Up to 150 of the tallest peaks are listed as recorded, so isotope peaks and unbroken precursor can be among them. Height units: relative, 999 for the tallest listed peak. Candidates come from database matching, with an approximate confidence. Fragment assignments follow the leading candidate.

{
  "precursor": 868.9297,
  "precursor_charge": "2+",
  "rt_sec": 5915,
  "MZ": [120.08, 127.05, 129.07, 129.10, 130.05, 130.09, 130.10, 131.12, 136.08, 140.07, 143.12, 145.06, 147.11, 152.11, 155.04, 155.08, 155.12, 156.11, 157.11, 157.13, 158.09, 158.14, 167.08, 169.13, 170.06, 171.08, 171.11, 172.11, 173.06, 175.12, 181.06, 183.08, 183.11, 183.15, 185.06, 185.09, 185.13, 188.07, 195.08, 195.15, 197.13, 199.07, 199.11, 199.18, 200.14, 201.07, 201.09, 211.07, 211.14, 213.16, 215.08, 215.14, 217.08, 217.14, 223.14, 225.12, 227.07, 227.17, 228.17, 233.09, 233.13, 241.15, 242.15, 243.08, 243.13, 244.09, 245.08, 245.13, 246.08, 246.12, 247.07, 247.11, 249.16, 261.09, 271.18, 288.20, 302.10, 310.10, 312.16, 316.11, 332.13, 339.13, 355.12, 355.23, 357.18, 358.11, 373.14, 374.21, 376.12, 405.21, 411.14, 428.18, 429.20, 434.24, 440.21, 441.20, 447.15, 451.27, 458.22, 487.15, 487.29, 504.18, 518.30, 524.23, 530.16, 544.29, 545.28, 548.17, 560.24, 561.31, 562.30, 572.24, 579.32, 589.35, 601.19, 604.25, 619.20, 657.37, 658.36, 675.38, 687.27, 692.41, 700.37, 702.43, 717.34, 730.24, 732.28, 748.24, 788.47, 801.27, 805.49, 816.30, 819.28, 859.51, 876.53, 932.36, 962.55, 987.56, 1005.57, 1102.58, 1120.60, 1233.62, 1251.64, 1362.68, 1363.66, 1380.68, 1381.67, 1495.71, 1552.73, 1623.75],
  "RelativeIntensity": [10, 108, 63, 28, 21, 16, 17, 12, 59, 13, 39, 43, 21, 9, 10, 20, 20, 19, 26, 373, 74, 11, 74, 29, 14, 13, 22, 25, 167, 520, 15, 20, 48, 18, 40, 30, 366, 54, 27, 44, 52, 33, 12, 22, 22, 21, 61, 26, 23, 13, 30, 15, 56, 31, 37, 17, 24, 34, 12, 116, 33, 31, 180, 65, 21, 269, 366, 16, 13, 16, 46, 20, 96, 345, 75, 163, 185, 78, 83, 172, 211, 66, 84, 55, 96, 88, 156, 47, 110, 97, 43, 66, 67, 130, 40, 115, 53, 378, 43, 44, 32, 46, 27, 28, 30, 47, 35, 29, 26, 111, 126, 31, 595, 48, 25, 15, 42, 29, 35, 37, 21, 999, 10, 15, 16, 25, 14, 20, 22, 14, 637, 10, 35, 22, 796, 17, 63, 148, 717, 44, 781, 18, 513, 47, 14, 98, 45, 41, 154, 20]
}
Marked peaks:
129.07 internal AG
136.08 imm. Y
145.06 internal GD-CO
157.11 y1-H2O
157.13 a2
158.09 y1-NH3
158.14 a2 isotope
173.06 internal GD
175.12 y1
183.08 internal EA-H2O
185.13 b2
199.18 internal II-CO
201.09 internal EA
217.08 internal DE-CO
227.07 internal DE-H2O
227.17 internal II
233.09 internal EM-CO
242.15 b3
243.08 internal EM-H2O
244.09 internal AGD
245.08 internal DE
246.08 internal DE isotope
247.07 internal MD
261.09 internal EM
271.18 y2-NH3
288.20 y2
302.10 internal GDE
316.11 internal DEA
355.23 internal IIQ
357.18 b4
358.11 internal DEM-H2O
373.14 internal AGDE
376.12 internal DEM
405.21 internal IQY
429.20 internal DEAI
434.24 y3-NH3
447.15 internal MDEA
451.27 y3
518.30 internal IIQY
561.31 y4-H2O
562.30 y4-NH3
579.32 y4
675.38 y5-NH3
692.41 y5
732.28 b7
788.47 y6-NH3
805.49 y6
859.51 y7-NH3
876.53 y7
932.36 b9
987.56 y8-H2O
1005.57 y8
1120.60 y9
1233.62 y10-H2O
1251.64 y10
1362.68 y11-H2O
1363.66 y11-NH3
1380.68 y11
1495.71 y12
1552.73 y13
1623.75 y14
Call: IAGDEMDEAIIQYIR 0.99
Mods: none
Error: -0.1 ppm
Intensity explained: 78%
Backbone bonds with an ion: 14 of 14
Source protein: Cell shape-determining protein MreB (mreB, A0A0B6ALH1)
Location: 182-196
Species: Priestia megaterium
Measured neutral mass: 1735.845 Da

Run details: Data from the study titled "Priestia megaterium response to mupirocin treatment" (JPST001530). The biological material was derived from Priestia megaterium NBRC 15308 = ATCC 14581. The sample: strain: NBRC 15308 (ATCC 14581). Digested with trypsin. Tandem mass spectra were obtained on Q Exactive.